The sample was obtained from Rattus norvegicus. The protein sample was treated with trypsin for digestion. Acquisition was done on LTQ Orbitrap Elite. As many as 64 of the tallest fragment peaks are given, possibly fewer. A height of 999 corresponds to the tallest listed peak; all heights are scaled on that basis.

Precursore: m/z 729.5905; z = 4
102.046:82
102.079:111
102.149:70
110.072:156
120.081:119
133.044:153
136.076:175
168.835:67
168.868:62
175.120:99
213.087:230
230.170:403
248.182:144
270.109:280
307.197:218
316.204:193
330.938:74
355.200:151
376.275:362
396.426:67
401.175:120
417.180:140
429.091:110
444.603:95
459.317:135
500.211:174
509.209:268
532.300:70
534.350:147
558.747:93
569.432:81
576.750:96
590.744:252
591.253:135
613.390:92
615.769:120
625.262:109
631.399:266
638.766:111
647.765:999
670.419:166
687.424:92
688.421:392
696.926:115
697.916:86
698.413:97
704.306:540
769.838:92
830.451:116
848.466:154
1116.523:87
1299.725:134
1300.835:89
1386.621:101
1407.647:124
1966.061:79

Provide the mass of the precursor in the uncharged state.
Evaluating 4 × (m/z − 1.00728) gives 2914.333 Da.

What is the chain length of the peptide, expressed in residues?
Residues: 22.

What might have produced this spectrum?
(tmt)-DM(ox)HGDSEYNIMFGPDIC(cam)GPGTK(tmt) (confidence 0.99)

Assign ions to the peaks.
110.072  H immonium
120.081  F immonium
133.044  C(cam) immonium
136.076  Y immonium
213.087  internal PD
230.170  intact tag
270.109  internal GPD
307.197  y_4-H2O^2
316.204  y_4^2
376.275  y_1
401.175  b_5^2
417.180  internal FGPD
459.317  y_2-H2O
500.211  b_7-H2O^2
509.209  b_7^2
534.350  y_3
590.744  b_8^2
613.390  y_4-H2O
631.399  y_4
638.766  b_9-H2O^2
647.765  b_9^2
670.419  y_5-H2O
688.421  y_5
704.306  b_10^2
769.838  b_11^2
830.451  y_6-H2O
848.466  y_6